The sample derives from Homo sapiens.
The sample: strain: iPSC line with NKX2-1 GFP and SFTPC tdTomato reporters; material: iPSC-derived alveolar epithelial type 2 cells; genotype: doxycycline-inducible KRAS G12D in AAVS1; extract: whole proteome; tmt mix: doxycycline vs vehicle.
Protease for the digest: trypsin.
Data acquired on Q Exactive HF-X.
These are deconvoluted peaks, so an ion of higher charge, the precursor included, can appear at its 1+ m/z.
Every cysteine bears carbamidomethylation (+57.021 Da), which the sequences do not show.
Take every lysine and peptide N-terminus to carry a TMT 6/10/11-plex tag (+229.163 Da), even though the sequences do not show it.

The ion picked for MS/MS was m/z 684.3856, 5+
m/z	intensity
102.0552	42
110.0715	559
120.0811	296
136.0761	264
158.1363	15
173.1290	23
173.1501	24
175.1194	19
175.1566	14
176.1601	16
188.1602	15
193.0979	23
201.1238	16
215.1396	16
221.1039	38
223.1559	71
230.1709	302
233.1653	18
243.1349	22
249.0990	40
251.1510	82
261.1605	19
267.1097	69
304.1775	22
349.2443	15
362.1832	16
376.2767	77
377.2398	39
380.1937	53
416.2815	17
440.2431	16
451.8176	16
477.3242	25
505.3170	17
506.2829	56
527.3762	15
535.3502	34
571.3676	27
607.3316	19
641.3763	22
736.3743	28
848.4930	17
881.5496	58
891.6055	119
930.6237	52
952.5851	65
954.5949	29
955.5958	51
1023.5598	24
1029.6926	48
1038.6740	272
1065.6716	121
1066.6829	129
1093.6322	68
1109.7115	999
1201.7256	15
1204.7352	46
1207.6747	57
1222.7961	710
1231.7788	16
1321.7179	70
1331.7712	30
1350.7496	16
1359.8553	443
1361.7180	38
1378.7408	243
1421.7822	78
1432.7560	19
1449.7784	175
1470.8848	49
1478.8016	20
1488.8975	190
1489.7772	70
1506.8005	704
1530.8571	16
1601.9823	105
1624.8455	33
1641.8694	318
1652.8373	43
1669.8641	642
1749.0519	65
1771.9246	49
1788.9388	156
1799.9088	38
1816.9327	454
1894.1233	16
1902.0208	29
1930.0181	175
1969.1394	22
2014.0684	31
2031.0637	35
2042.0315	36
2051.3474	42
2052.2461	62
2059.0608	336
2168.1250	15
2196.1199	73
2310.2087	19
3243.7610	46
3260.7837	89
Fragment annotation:
| m/z | ion |
|---|---|
| 102.0552 | E immonium |
| 110.0715 | H immonium |
| 120.0811 | F immonium |
| 136.0761 | Y immonium |
| 215.1396 | internal LE-CO |
| 223.1559 | internal HL-CO |
| 230.1709 | cleaved tag |
| 233.1653 | internal FL-CO |
| 243.1349 | internal LE |
| 249.0990 | internal EH-H2O |
| 251.1510 | internal HL |
| 261.1605 | internal FL |
| 267.1097 | internal EH |
| 349.2443 | a1+ |
| 362.1832 | internal LEH-H2O |
| 376.2767 | y1+ |
| 377.2398 | b1+ |
| 380.1937 | internal LEH |
| 477.3242 | y2+ |
| 506.2829 | b2+ |
| 607.3316 | b3+ |
| 736.3743 | b4+ |
| 891.6055 | y4+ |
| 1038.6740 | y5+ |
| 1093.6322 | b5+ |
| 1109.7115 | y6+ |
| 1207.6747 | b6+ |
| 1222.7961 | y7+ |
| 1321.7179 | b7+ |
| 1350.7496 | a8+ |
| 1359.8553 | y8+ |
| 1361.7180 | b8-NH3+ |
| 1378.7408 | b8+ |
| 1421.7822 | a9+ |
| 1432.7560 | b9-NH3+ |
| 1449.7784 | b9+ |
| 1470.8848 | y9-H2O+ |
| 1478.8016 | a10+ |
| 1488.8975 | y9+ |
| 1489.7772 | b10-NH3+ |
| 1506.8005 | b10+ |
| 1601.9823 | y10+ |
| 1641.8694 | a11+ |
| 1652.8373 | b11-NH3+ |
| 1669.8641 | b11+ |
| 1749.0519 | y11+ |
| 1788.9388 | a12+ |
| 1799.9088 | b12-NH3+ |
| 1816.9327 | b12+ |
| 1902.0208 | a13+ |
| 1930.0181 | b13+ |
| 1969.1394 | y13+ |
| 2031.0637 | a14+ |
| 2042.0315 | b14-NH3+ |
| 2059.0608 | b14+ |
| 2168.1250 | a15+ |
| 2196.1199 | b15+ |
First choice: FETEKNNGAGYFLEHLAFKGTK, 0.99
Chemical formula: C147[13C]16H249N33[15N]4O42
Theoretical neutral mass: 3416.8904 Da
Precursor mass error: +0.4 ppm
Cleavages seen: 20 of 21
Protein: Cytochrome b-c1 complex subunit 1, mitochondrial (UQCRC1, P31930)
Position in protein: 81-102
Protein's organism: Homo sapiens
Stretches of unproven order: K19-G20